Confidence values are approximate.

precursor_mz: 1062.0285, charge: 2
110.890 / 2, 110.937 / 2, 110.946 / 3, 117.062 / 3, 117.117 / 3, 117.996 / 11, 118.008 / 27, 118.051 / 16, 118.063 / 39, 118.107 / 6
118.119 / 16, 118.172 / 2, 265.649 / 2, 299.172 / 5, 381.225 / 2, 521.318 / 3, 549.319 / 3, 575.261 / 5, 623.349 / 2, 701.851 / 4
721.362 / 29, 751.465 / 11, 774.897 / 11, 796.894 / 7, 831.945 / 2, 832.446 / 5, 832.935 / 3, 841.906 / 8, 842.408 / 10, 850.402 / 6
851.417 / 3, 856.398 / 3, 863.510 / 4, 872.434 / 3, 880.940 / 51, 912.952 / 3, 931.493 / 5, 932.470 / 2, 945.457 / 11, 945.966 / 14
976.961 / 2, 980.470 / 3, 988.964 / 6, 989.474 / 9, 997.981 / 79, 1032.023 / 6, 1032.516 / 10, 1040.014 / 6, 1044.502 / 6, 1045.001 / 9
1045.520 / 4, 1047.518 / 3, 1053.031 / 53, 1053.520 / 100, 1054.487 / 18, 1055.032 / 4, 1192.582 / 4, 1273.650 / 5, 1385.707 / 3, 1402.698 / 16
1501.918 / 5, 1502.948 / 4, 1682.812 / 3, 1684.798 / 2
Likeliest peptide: AVQLHGDEGRETVRPDESK
Confidence: very strong, 99%
Close rivals: nothing close
Mods: none; Molecular formula: C87H143N29O33; Matched intensity: 51%; Bond coverage: 11 of 18; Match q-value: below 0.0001; Protein match: PpiC-type peptidyl-prolyl cis-trans isomerase (Amuc_0289, B2UMS5); Observed mass: 2122.042 Da; Residues whose order the peaks leave open: A1-V2, G6-D7, G9-E11, T12-R14, P15-D16
What each peak is: 299.17: b3 | 521.32: a5 | 549.32: b5 | 575.26: y5 | 701.85: y12²⁺ | 721.36: b7 | 774.90: b14²⁺ | 850.40: b8 | 856.40: y15²⁺ | 872.43: b16-NH3²⁺ | 880.94: b16²⁺ | 912.95: y16²⁺ | 931.49: y8 | 945.46: b17²⁺ | 945.97: b17²⁺ isotope | 976.96: y17²⁺ | 980.47: b18-NH3²⁺ | 988.96: b18²⁺ | 989.47: b18²⁺ isotope | 1045.52: b10-H2O | 1053.03: precursor-H2O²⁺ | 1053.52: precursor-NH3²⁺ | 1192.58: b11 | 1273.65: y11 | 1402.70: y12

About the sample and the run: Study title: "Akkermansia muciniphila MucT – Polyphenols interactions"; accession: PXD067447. The sample material stems from Akkermansia muciniphila ATCC BAA-835. Recorded for this sample: strain: MucT (ATCC BAA-835); material: cells; medium: basal medium; treatment: vehicle control; time: 12 h. Cleavage enzyme: trypsin. Fragmentation was carried out by HCD, with Orbitrap Exploris 480 as the instrument.